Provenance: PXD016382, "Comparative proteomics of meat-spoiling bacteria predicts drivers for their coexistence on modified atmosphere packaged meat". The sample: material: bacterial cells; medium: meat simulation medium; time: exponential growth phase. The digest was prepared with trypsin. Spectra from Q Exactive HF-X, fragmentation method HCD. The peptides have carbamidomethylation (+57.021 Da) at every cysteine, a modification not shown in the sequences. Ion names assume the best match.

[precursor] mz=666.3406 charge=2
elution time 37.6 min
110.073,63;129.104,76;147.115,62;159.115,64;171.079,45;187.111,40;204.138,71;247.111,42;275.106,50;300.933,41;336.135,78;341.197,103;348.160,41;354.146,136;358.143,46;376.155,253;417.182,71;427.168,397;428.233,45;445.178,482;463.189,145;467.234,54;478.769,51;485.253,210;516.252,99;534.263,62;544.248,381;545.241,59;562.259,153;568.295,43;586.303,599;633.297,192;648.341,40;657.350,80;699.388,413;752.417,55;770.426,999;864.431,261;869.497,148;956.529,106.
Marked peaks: y_1 at 147.115 | y_2 at 204.138 | y_3 at 341.197 | y_4 at 428.233 | y_5 at 485.253 | y_6 at 586.303 | y_7 at 699.388 | y_8 at 770.426 | y_9 at 869.497 | y_10 at 956.529 | y_10++ at 478.769 | b_2 at 275.106 | b_3 at 376.155 | b_4 at 463.189 | b_5 at 562.259 | b_6 at 633.297 | y_1-H2O at 129.104 | y_2-NH3 at 187.111 | y_6-H2O at 568.295 | y_8-H2O at 752.417 | b_3-H2O at 358.143 | b_4-H2O at 445.178 | b_5-H2O at 544.248 | a_2 at 247.111 | a_3 at 348.160 | a_5 at 534.263 | H immonium at 110.073
Candidates:
  (-17.03)-QYTSVAITGSHGK	firm
Mods: cyclisation to pyroglutamate on the N-terminus
Calculated monoisotopic mass: 1330.6517 Da
Precursor mass error: +11.2 ppm
Intensity explained: 78%
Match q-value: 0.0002
Protein: UDP-N-acetylmuramate--L-alanine ligase (murC, A0AAW8RB66)
Position in protein: 103-115
Species: Carnobacterium divergens
Order not fixed by the main ion series: Q1-Y2